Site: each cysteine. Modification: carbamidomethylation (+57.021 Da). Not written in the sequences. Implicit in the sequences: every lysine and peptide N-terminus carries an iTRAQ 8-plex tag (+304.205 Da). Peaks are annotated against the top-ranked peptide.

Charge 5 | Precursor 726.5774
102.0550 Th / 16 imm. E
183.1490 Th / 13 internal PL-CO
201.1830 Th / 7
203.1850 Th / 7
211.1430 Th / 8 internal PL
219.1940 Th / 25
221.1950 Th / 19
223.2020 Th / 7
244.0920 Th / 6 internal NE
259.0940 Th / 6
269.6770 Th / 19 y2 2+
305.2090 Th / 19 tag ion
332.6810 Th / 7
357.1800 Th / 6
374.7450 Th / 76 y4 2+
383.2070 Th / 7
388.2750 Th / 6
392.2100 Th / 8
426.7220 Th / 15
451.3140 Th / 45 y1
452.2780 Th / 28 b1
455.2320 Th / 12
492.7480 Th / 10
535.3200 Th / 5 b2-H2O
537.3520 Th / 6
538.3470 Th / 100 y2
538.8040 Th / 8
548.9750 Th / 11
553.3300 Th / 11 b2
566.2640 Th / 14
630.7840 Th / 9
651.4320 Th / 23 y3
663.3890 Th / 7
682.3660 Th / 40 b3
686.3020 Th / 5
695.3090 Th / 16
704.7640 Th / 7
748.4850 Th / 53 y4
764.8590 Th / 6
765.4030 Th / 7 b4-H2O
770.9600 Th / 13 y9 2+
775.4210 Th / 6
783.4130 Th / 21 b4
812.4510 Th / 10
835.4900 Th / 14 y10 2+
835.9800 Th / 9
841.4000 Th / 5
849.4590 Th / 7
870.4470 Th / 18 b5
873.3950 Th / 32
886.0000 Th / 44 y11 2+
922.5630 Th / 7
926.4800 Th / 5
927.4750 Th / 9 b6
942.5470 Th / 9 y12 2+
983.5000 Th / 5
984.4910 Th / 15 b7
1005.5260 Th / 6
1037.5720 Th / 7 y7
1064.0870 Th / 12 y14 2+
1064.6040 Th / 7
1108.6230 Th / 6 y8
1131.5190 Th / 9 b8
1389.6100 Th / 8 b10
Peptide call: FTETSGGM(+15.99)EELNELTEKADSSPLSK, confident
Modifications: oxidation on M8
Error: -2.4 ppm
Share of listed intensity explained: 66%
Bond coverage: 20 of 24
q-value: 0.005
Protein: Uncharacterized protein (PTTT1_LOCUS33242, A0A8J9T7E9)
Location: 77-101
Order taken from the database: N12-E13, D19-S21

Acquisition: The material is from Phaeodactylum tricornutum. Recorded for this sample: material: cells. Cleaved with trypsin. For these measurements the instrument was LTQ Orbitrap Velos.